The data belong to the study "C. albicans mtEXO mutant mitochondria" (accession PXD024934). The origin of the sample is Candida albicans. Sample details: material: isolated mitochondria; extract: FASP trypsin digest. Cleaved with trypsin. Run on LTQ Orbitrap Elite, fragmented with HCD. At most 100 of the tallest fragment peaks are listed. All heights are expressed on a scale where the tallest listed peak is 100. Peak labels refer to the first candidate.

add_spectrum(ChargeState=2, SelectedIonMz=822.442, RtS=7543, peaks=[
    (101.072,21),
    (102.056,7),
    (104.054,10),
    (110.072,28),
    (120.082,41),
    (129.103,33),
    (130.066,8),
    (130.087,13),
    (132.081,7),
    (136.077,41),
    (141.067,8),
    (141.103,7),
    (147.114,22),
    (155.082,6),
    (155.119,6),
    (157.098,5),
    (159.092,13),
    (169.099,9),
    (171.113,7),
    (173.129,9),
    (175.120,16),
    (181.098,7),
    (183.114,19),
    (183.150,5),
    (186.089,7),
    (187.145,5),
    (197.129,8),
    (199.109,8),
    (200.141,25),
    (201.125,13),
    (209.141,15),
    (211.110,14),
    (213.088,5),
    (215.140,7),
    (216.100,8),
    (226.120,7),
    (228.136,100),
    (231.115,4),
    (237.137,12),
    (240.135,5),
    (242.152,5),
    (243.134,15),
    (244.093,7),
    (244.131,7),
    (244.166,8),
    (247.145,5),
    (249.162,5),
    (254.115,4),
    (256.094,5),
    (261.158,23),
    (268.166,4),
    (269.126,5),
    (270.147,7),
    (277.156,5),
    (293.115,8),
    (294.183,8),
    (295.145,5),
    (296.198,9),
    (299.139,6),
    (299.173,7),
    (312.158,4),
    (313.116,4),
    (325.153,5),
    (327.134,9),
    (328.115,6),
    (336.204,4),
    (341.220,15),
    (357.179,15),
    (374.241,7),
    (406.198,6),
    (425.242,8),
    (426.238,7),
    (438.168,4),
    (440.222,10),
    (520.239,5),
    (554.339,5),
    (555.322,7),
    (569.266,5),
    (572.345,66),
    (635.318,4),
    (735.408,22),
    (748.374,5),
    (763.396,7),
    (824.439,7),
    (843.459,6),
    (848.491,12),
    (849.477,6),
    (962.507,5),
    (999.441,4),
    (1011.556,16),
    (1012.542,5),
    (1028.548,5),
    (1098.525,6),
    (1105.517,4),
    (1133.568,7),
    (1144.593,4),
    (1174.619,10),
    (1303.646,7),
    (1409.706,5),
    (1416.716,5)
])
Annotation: E immonium = 102.056; y1-H2O = 129.103; y1-NH3 = 130.087; Y immonium = 136.077; y1 = 147.114; a2 = 200.141; b2-NH3 = 211.110; b2 = 228.136; y2-NH3 = 244.131; y2 = 261.158; b3 = 341.220; int. NLE = 357.179; y3 = 374.241; int. LEY = 406.198; int. PTIN = 426.238; int. YYL = 440.222; int. NLEY = 520.239; y5-NH3 = 555.322; int. LEYY = 569.266; y5 = 572.345; y6 = 735.408; y7 = 848.491; y8 = 1011.556; y9 = 1174.619
First choice: INLEYYLYPTINK [confident, 99%]
Mods: none
Calculated monoisotopic mass: 1642.8607 Da
Bonds covered: 10 of 12
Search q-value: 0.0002
Protein match: Outer spore wall assembly protein SHE10 (CAALFM_CR05030WA, A0A1D8PSW7)
Residues: 147-159
Protein's organism: Candida albicans
Measured neutral mass: 1642.869 Da